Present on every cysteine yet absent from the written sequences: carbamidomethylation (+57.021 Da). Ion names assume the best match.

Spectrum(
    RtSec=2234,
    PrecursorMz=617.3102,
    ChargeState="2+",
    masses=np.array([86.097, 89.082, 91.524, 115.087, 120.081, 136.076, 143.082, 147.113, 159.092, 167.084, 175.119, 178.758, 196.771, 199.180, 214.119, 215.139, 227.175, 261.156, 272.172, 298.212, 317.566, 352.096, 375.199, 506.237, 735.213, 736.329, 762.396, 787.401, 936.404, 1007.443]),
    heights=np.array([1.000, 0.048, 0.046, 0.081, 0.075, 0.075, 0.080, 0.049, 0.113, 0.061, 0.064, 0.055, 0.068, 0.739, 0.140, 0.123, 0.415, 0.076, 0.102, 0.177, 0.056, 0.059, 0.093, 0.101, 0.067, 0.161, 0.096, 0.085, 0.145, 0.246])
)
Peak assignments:
147.11 → y1
261.16 → y2
375.20 → y3
506.24 → y4
736.33 → y6
936.40 → y8
1007.44 → y9
227.18 → b2
298.21 → b3
199.18 → a2
115.09 → AA-CO internal
143.08 → AA internal
86.10 → immonium L/I
Interpretation: LLAAETEMNNK, probability 99%
Modifications: none; Chemical formula: C51H88N14O19S; Calculated mass: 1232.6071 Da; Matched intensity: 72%; Cleavages seen: 7 of 10; Precursor neutral mass: 1232.606 Da

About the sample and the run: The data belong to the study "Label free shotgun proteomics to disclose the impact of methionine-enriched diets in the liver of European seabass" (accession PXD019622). Species: Dicentrarchus labrax. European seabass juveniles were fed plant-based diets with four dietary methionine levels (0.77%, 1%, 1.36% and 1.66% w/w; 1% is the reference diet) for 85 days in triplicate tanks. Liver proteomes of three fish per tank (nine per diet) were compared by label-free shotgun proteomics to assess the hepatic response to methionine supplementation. Sample details: material: liver; time: 85 days of feeding. Digest: trypsin. Source instrument: Q Exactive.